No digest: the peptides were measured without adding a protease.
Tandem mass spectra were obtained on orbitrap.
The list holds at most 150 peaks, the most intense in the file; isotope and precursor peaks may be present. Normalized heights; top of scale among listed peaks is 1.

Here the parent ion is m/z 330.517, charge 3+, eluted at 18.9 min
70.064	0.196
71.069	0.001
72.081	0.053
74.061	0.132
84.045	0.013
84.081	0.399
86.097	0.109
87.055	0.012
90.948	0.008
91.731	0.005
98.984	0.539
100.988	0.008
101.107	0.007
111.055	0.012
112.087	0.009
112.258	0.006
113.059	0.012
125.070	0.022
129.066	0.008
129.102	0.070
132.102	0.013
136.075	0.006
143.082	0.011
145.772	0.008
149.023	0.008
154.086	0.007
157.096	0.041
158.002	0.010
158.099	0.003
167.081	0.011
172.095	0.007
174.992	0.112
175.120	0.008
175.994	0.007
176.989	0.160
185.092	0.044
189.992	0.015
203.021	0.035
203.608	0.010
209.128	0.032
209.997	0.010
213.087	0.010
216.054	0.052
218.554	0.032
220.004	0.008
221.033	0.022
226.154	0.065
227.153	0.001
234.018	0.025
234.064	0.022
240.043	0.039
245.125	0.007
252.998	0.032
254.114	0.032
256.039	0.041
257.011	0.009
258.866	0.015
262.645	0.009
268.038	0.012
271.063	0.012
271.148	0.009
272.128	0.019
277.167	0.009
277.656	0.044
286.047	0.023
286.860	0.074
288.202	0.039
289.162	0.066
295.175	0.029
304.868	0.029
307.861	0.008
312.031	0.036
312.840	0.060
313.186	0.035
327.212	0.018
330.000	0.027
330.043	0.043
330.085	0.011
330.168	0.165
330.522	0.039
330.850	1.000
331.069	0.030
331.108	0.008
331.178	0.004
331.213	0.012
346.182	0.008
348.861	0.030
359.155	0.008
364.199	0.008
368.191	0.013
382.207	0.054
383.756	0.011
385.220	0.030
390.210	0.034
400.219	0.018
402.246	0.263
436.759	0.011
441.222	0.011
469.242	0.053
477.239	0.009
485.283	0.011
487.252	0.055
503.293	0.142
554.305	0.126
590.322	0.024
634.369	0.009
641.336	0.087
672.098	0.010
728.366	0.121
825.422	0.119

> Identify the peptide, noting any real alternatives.
KPSSSTNRL (confidence 99%)

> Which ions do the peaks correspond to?
- imm(P), 70.06
- imm(T), 74.06
- imm(K-NH3), 84.08
- imm(L/I), 86.10
- imm(N), 87.06
- a1, 101.11
- imm(R-NH3), 112.09
- y1, 132.10
- b3++, 157.10
- b2-NH3, 209.13
- b2, 226.15
- y2, 288.20
- b3-H2O, 295.18
- b3, 313.19
- internal PSSS, 359.16
- b4-H2O, 382.21
- y3-NH3, 385.22
- b4, 400.22
- y3, 402.25
- b5-H2O, 469.24
- y4-H2O, 485.28
- b5, 487.25
- y4, 503.29
- y5, 590.32

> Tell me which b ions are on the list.
b2, b3, b4 and b5.

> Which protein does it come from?
Ubiquitin carboxyl-terminal hydrolase 54 (USP54, Q70EL1), residues 497 to 505.

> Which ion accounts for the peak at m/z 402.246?
mz=402.246; ion=y3; description=the last 3 residues (NRL), charge 1+